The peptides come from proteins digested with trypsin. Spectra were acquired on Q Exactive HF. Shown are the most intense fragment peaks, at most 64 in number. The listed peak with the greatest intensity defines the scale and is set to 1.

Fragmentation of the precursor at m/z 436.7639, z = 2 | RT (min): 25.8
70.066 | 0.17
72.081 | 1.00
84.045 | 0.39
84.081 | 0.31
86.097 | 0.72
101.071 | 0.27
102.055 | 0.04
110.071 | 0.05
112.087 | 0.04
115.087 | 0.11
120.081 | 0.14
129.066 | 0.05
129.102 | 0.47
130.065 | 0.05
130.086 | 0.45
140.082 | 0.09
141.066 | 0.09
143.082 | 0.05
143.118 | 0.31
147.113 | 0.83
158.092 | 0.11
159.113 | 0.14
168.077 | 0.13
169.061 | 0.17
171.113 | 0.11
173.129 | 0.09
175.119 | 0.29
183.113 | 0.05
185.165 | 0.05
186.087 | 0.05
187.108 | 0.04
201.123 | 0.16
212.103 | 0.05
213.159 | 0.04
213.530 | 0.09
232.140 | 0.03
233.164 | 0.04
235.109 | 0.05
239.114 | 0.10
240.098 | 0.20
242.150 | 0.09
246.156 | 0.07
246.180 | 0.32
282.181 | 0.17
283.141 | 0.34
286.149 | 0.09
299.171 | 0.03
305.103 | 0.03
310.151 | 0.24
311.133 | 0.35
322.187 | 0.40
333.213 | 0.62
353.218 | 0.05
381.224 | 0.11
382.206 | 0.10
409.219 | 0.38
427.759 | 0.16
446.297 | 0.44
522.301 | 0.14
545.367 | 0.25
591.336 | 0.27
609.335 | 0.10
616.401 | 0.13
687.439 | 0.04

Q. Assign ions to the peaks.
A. 147.11 -> y1 +K; 246.18 -> y2 +V; 333.21 -> y3 +S; 446.30 -> y4 +I; 545.37 -> y5 +V; 616.40 -> y6 +A; 687.44 -> y7 +A; 186.09 -> b2 +QG; 129.10 -> y1-H2O; 130.09 -> y1-NH3; 168.08 -> b2-H2O; 169.06 -> b2-NH3; 239.11 -> b3-H2O; 240.10 -> b3-NH3; 310.15 -> b4-H2O; 311.13 -> b4-NH3; 409.22 -> b5-H2O; 522.30 -> b6-H2O; 609.34 -> b7-H2O; 101.07 -> a1; 158.09 -> a2; 427.76 -> precursor-H2O 2+; 115.09 -> internal AA-CO; 129.07 -> internal GA; 143.08 -> internal AA; 143.12 -> internal AV-CO; 159.11 -> internal SV-CO; 171.11 -> internal AV; 173.13 -> internal IS-CO; 183.11 -> internal IS-H2O; 185.17 -> internal VI-CO; 187.11 -> internal SV; 201.12 -> internal IS; 213.16 -> internal VI; 242.15 -> internal AAV; 299.17 -> internal GAAV; 72.08 -> imm V; 84.05 -> imm Q-NH3; 84.08 -> imm K-NH3; 86.10 -> imm L/I

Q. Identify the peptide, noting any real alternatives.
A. QGAAVISVK (firm, 99%)

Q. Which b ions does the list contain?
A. b2.

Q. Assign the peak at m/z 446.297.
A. At m/z 446.297: y4, corresponding to the last 4 residues (ISVK), charge 1+.

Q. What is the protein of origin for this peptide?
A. YtkA-like (SAMN04488557_2455, A0A1I7NJQ7, Hyphomicrobium facile), residues 41 to 49.

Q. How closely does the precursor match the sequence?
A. Expected m/z 436.7636; deviation +0.6 ppm.